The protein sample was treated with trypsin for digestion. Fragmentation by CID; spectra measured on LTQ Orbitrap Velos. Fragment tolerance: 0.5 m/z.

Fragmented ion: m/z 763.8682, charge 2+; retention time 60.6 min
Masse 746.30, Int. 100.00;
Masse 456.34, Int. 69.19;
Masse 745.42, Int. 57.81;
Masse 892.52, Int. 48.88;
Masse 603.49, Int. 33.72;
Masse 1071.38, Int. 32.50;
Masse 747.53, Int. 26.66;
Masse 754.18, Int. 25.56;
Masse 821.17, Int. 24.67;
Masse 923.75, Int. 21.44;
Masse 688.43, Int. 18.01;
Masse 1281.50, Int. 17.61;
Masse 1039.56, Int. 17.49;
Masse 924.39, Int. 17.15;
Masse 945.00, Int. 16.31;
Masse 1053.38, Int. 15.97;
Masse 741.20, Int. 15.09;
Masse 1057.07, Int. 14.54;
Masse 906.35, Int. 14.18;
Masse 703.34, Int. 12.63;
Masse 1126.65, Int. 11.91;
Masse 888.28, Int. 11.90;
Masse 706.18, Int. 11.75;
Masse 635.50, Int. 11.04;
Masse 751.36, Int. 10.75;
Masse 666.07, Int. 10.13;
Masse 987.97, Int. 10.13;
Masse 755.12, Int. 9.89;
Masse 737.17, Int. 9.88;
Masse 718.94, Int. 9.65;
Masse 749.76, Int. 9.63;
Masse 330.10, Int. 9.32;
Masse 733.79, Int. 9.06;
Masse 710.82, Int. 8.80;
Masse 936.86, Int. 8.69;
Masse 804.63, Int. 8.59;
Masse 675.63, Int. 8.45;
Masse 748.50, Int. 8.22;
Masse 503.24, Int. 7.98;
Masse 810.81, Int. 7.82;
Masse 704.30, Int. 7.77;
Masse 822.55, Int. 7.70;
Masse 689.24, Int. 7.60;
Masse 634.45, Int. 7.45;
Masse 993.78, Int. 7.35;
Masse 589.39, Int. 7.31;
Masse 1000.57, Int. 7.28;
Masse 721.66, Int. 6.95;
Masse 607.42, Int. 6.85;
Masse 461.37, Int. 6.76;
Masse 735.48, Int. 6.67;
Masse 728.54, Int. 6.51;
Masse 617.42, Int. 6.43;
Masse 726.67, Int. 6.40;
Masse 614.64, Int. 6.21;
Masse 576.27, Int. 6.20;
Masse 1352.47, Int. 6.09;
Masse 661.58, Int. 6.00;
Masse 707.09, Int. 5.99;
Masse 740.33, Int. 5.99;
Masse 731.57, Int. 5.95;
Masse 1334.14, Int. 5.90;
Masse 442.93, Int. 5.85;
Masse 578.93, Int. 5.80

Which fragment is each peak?
456.34  y4
603.49  y5 +F
892.52  y7 +AW[Dioxidation]
1039.56  y8 +F
1126.65  y9 +S
735.48  y12^2+ +LDD
635.50  b6
706.18  b7 +A
924.39  b8 +W[Dioxidation]
1071.38  b9 +F
1281.50  b11 +PI
1352.47  b12 +A
617.42  b6-H2O
688.43  b7-H2O
906.35  b8-H2O
1053.38  b9-H2O
607.42  a6
689.24  b7-H2O 13C
707.09  b7 13C

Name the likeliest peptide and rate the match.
{"GLDDSFAW[Dioxidation]FPIAR": "90%"}

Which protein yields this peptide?
WSC domain-containing protein (BN1723_006962, A0A0G4NIK1), residues 196 to 208; number of other genes with the same peptide: 5.

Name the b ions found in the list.
b6, b7, b8, b9, b11 and b12.

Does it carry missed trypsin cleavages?
None present.